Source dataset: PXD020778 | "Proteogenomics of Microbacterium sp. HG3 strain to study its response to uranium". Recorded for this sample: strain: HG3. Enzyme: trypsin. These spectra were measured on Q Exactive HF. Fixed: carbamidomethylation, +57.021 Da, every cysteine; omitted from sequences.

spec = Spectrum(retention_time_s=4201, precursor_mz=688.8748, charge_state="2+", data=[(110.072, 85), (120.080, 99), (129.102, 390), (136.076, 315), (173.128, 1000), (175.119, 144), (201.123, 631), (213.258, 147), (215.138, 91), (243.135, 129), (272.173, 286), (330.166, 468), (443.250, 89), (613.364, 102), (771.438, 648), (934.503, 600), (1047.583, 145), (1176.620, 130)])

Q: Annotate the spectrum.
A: 175.119 [y1] | 272.173 [y2] | 613.364 [y5] | 771.438 [y7] | 934.503 [y8] | 1047.583 [y9] | 1176.620 [y10] | 201.123 [b2] | 330.166 [b3] | 443.250 [b4] | 173.128 [a2] | 215.138 [IE-28 internal] | 243.135 [IE internal] | 136.076 [immonium Y]

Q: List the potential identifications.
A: SIELYGTEVIPR (prob. 99%)

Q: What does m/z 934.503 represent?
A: Peak m/z 934.503 -> y8: the last 8 residues (YGTEVIPR), charge 1+.

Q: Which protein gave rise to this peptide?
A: Oxidoreductase (MLI01_18640, A0A4Y4B859, Microbacterium maritypicum), residues 324 to 335; number of other genes with the same peptide: 3.

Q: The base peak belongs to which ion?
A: The ion observed at m/z 173.128 is a2. It represents the first 2 residues (SI), charge 1+, minus CO.

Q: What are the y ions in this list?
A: y1, y2, y5, y7, y8, y9 and y10.